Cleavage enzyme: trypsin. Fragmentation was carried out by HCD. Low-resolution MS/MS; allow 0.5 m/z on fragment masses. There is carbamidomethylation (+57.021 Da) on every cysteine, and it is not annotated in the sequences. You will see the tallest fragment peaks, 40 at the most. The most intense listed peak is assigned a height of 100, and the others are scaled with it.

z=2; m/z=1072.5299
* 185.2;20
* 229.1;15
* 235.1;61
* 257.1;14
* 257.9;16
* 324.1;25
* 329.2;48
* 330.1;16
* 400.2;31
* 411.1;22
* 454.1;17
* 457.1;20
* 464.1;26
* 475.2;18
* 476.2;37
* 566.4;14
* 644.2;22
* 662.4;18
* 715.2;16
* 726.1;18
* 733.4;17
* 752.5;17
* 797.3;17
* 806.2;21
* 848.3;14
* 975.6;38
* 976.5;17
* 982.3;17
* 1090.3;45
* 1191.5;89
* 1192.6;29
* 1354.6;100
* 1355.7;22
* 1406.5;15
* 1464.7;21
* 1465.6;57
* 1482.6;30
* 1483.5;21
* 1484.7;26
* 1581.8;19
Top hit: YAVNDVQYTDEIASVLTSR, probability 0.99
Mods: none; Calculated mass: 2143.0433 Da; Matched intensity: 58%; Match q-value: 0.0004
Identified fragments: y12 = 1354.6, y11 = 1191.5, b2 = 235.1, b13-NH3 = 1465.6, y10 = 1090.3, y9 = 975.6, y4 = 476.2, b13 = 1482.6, y11 isotope = 1192.6, y12 isotope = 1355.7, b6-H2O = 644.2, b13 isotope = 1483.5, y13-H2O or b13-H2O = 1464.7, y14 = 1581.8, y6 or b6 = 662.4, y7 = 733.4, y9 isotope = 976.5